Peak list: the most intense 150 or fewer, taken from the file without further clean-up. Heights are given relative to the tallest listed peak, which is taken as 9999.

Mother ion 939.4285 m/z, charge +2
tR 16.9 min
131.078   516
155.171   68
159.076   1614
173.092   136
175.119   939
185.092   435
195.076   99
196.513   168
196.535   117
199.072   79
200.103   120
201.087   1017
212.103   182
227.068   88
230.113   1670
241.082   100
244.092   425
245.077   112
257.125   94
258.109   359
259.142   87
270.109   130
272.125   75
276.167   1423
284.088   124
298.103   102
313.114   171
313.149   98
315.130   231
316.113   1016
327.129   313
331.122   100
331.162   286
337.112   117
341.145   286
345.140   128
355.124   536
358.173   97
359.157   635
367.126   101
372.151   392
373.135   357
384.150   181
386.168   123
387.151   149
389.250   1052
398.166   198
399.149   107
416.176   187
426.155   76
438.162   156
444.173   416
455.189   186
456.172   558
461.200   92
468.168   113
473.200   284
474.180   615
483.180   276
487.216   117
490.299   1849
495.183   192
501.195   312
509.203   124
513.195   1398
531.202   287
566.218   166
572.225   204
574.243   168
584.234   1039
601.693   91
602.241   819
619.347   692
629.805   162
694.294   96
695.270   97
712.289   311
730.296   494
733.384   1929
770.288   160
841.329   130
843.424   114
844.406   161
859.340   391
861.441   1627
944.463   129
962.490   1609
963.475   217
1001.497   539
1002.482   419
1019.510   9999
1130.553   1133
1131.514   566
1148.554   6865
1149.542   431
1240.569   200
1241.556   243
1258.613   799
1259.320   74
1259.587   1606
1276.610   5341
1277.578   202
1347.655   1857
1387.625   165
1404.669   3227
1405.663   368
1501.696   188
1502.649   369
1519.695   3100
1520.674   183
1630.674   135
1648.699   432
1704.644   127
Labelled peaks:
y1 175.119
y2 276.167
y3 389.250
y4 490.299
y6 733.384
y7 861.441
y8 962.490
y9 1019.510
y10 1148.554
y11 1276.610
y12 1347.655
y13 1404.669
y14 1519.695
b2 159.076
b3 230.113
b4 359.157
b5 474.180
b6 531.202
b7 602.241
b8 730.296
b9 859.340
y2-NH3 259.142
y7-H2O 843.424
y9-H2O 1001.497
y9-NH3 1002.482
y11-NH3 1259.587
y11-H2O++ 629.805
y14-H2O 1501.696
b3-H2O 212.103
b4-H2O 341.145
b5-H2O 456.172
b6-H2O 513.195
b7-H2O 584.234
b8-H2O 712.289
b9-H2O 841.329
a4 331.162
a7 574.243
internal AE-CO 173.092
internal AQ 200.103
internal AE 201.087
internal ED-H2O 227.068
internal NE 244.092
internal ED 245.077
internal GAQ 257.125
internal QQ(+0.98) 258.109
internal AAE 272.125
internal AED-H2O 298.103
internal QQ(+0.98)G 315.130
internal AED 316.113
internal NET-H2O 327.129
internal NET 345.140
internal QNE 372.151
internal AEDG 373.135
internal GAQQ(+0.98) 386.168
internal AAED 387.151
internal QQ(+0.98)GT 416.176
internal TQNE 473.200
y13 isotope 1405.663
ID: SAAEDGAQQ(+0.98)GTQNETLTR
Conf.: high, 99%
Chemical formula: C73H120N24O34
Error: +1.4 ppm
Share of listed intensity explained: 83%
Cleavages seen: 15 of 17
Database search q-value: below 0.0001
Protein match: Tropomyosin (SMACR_07536, A0A8S9A0W7)
Neutral mass: 1876.842 Da
Order taken from the database: S1-A2, N13-E14

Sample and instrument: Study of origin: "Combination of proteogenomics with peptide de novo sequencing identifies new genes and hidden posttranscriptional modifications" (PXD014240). The sample was sourced from Sordaria macrospora. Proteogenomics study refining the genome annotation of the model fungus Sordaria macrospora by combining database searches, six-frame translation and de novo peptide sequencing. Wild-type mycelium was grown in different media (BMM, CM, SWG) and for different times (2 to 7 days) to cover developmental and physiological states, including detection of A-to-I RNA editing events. Recorded for this sample: strain: R19027 (wild type); genotype: wild type; genome: PRJNA391581; material: mycelium; time: 7 days; medium: BMM liquid medium; method: trypsin digestion, pH 8. Enzymatic digestion was performed using trypsin.